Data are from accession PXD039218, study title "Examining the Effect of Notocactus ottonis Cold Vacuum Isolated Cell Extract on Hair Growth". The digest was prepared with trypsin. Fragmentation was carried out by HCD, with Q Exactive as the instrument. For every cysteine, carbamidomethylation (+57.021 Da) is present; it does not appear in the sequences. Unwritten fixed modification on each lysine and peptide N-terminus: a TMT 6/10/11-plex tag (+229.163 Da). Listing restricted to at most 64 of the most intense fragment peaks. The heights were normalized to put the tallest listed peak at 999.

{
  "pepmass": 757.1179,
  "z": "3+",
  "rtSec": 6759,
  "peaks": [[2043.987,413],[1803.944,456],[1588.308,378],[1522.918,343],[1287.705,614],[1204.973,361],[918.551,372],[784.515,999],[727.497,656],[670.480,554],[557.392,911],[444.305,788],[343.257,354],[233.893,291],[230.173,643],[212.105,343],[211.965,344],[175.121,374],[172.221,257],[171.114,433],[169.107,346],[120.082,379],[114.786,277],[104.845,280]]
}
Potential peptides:
  LTLLGGPTPNTGAALEFVLR	90%
Chemical formula: C101[13C]4H174N25[15N]O29 | Calculated mass: 2268.3045 Da | Mass error: +12.1 ppm | Share of listed intensity explained: 66% | Backbone bonds with an ion: 9 of 19 | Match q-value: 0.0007 | Order not shown by the fragments: P7-T8, P9-G12, A13-L19
Peak labels: imm F = 120.082; int LG = 171.114; y1 = 175.121; int PN = 212.105; intact tag = 230.173; b1 = 343.257; b2 = 444.305; b3 = 557.392; b4 = 670.480; b5 = 727.497; b6 = 784.515; y8 = 918.551; y12 = 1287.705